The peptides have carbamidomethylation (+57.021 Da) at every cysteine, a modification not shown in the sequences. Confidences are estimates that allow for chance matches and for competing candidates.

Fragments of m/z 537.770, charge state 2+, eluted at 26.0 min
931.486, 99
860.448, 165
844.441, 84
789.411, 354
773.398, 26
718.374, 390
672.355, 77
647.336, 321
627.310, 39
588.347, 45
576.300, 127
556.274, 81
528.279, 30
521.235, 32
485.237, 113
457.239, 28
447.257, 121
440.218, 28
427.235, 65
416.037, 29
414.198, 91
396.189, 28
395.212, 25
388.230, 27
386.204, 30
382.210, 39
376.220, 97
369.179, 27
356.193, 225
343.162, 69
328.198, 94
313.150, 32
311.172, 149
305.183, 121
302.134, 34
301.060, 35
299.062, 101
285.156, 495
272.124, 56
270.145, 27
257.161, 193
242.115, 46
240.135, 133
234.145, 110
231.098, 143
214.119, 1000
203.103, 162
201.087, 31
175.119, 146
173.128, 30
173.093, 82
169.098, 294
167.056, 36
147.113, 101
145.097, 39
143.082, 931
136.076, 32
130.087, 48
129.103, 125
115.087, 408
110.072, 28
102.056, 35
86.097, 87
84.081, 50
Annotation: 147.113 [y1+ +K], 672.355 [y6+], 773.398 [y7+ +T], 844.441 [y8+ +A], 231.098 [b2+ +TE], 302.134 [b3+ +A], 129.103 [y1-H2O+], 130.087 [y1-NH3+], 203.103 [a2+], 84.081 [K-NH3 immonium], 102.056 [E immonium]
Proposed peptide: TEATPEEAVK - probable
PTMs: none
Matched intensity: 11%
Backbone bonds with an ion: 4 of 9
Protein match: Methylene tetrahydrofolate dehydrogenase (Esi_0305_0037, D7FWG9)
Precursor neutral mass: 1073.525 Da
Further peaks fit a co-eluting peptide: AAAAAAAEAAASK (2+, m/z 537.28): 143.082 [b2+], 214.119 [b3+], 234.145 [y2+], 285.156 [b4+], 305.183 [y3+], 356.193 [b5+], 376.220 [y4+], 447.257 [y5+], 576.300 [y6+], 627.310 [b8+], 647.336 [y7+], 718.374 [y8+], 789.411 [y9+], 860.448 [y10+], 931.486 [y11+]

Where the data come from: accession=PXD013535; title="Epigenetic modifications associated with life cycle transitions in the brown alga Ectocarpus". The analysed material came from Ectocarpus siliculosus. Conditions of this sample: strain: Ec32; material: histones from isolated nuclei; extract: acid-extracted histones, SDS-PAGE gel band, protease digest. The proteins underwent trypsin digestion. Acquired on Q Exactive HF-X with HCD.